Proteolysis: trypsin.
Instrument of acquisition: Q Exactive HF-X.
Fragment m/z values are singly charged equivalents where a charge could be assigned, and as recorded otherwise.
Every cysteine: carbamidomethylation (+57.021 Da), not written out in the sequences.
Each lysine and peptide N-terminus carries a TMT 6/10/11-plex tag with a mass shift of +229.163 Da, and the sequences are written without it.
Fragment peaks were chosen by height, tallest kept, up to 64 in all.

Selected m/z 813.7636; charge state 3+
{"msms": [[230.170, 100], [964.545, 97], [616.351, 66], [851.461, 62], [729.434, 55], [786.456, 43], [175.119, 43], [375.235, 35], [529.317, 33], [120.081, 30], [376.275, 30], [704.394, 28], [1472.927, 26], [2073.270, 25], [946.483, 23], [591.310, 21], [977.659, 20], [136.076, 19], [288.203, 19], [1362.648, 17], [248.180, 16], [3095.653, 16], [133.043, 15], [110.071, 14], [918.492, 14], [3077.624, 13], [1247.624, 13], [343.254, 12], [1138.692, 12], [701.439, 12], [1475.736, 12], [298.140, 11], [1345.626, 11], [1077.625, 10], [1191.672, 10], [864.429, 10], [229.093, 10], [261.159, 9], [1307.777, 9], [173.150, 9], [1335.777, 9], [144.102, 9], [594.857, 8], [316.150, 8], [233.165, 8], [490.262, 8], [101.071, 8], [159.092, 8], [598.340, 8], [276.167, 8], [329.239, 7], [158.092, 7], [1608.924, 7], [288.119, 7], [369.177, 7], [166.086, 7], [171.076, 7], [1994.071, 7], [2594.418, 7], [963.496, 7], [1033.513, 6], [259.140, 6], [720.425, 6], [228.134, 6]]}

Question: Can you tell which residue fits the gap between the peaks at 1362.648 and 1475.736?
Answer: The two peaks differ by 113.088; this matches leucine or isoleucine (L/I), residue mass 113.084.

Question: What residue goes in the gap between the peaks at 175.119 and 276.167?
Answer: The step is 101.048; threonine (T) has residue mass 101.048 and matches it.

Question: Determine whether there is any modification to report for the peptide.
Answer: No, none to report.

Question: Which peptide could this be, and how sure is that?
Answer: IADSIGCSTNNILFLTDVTR (prob. 99%)

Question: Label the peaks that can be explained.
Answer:
* 230.170 = intact tag
* 964.545 = y8
* 616.351 = b4
* 851.461 = y7
* 729.434 = b5
* 786.456 = b6
* 175.119 = y1
* 375.235 = y3
* 529.317 = b3
* 120.081 = imm F
* 704.394 = y6
* 946.483 = b7
* 591.310 = y5
* 1362.648 = b11
* 133.043 = imm C(cam)
* 918.492 = a7
* 343.254 = b1
* 701.439 = a5
* 1475.736 = b12
* 298.140 = internal DSI-H2O
* 1345.626 = b11-NH3
* 1077.625 = y9
* 1191.672 = y10
* 229.093 = internal NN
* 261.159 = internal LF
* 316.150 = internal DSI
* 233.165 = internal LF-CO
* 490.262 = y4
* 598.340 = b4-H2O
* 276.167 = y2
* 158.092 = y1-NH3
* 1033.513 = b8
* 259.140 = y2-NH3
* 228.134 = internal NI

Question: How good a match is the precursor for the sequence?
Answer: The theoretical m/z is 813.7632, which gives an error of +0.5 ppm.

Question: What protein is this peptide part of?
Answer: Enolase-phosphatase E1 (ENOPH1, Q9UHY7), residues 196 to 215.